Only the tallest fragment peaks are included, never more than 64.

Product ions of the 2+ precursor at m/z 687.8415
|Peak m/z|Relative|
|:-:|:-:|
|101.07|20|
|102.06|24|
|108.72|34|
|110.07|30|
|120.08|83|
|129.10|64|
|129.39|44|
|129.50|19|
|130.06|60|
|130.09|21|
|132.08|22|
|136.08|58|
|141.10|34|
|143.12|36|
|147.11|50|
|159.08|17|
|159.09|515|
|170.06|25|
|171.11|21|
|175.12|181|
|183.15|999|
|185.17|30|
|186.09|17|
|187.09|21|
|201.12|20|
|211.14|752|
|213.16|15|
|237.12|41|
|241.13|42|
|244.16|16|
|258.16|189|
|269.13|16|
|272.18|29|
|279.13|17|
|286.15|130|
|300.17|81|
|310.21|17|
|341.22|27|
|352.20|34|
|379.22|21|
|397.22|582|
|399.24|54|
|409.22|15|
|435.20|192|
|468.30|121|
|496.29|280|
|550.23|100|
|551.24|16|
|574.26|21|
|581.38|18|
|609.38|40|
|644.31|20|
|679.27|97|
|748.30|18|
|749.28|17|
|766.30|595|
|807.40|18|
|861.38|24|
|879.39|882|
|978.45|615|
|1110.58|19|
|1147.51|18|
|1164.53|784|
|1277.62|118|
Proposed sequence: PLWVISEDMER
Probability: 0.99
Other possibilities: none found
Calculated mass: 1373.6649 Da
Precursor error: +2.6 ppm
Backbone bonds with an ion: 9 of 10
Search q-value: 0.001
Protein: ATP-dependent Clp protease proteolytic subunit (clpP, P12208)
Protein positions: 165-175
Species: Marchantia polymorpha
Measured neutral mass: 1373.668 Da
Residues the ladder does not order: M9-E10
Assignments:
175.12,y1
435.20,y3
550.23,y4
679.27,y5
766.30,y6
879.39,y7
978.45,y8
1164.53,y9
1277.62,y10
211.14,b2
397.22,b3
496.29,b4
609.38,b5
749.28,y6-NH3
861.38,y7-H2O
1147.51,y9-NH3
574.26,y9-NH3^2+
183.15,a2
468.30,a4
581.38,a5
185.17,VI-CO internal
201.12,IS internal
213.16,VI internal
258.16,WV-CO internal
272.18,LW-CO internal
286.15,WV internal
300.17,LW internal
399.24,LWV internal
102.06,imm E
159.09,imm W

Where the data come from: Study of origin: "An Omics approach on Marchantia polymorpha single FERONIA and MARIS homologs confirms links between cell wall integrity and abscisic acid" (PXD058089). The specimen is from Marchantia polymorpha. Recorded for this sample: run type: fraction series; material: thallus with rhizoids; pooled conditions: Tak-1, Tak-2, Mpfer-1, Mpmri-1; extract: strong cation exchange fractionation; fraction: SCX fraction 8. Cleaved with trypsin. Fragmentation: HCD; instrument: Q Exactive Plus.